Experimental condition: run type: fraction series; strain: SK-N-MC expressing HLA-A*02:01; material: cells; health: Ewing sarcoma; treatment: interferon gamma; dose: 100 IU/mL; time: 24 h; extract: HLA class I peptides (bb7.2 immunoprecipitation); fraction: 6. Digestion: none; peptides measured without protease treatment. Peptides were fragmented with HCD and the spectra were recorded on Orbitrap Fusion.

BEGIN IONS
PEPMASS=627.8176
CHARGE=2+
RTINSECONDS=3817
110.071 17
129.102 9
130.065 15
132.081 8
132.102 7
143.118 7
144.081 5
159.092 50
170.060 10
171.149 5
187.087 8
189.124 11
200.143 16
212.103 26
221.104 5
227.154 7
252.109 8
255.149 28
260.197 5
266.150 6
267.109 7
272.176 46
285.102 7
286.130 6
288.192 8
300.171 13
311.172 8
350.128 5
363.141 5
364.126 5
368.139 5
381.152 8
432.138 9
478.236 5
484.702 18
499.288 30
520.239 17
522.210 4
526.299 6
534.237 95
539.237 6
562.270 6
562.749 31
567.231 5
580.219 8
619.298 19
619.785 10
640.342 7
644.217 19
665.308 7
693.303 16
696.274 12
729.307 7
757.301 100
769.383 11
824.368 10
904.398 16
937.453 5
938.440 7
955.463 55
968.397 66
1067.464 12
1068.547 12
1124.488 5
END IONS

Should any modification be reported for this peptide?
No reportable modification.

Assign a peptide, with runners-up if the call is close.
WLWENHEKL, probability 99%

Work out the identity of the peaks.
y7 at 955.46; imm W at 159.09; a2 at 272.18; precursor-NH3++ at 619.30; imm H at 110.07; b2 at 300.17; y8 at 1068.55; y6 at 769.38; ENH internal at 381.15; y7-NH3 at 938.44; y1 at 132.10; y5 at 640.34; b8++ at 562.27; y4 at 526.30; y2 at 260.20; y7++ at 478.24; ENH-H2O internal at 363.14; y7-H2O at 937.45; WENH internal at 567.23

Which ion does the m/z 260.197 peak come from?
m/z: 260.197 | Ion: y2 | Description: the last 2 residues (KL), charge 1+

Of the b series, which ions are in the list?
b2 and b8.

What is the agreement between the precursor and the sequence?
A theoretical m/z of 627.8169 puts the error at +1.1 ppm.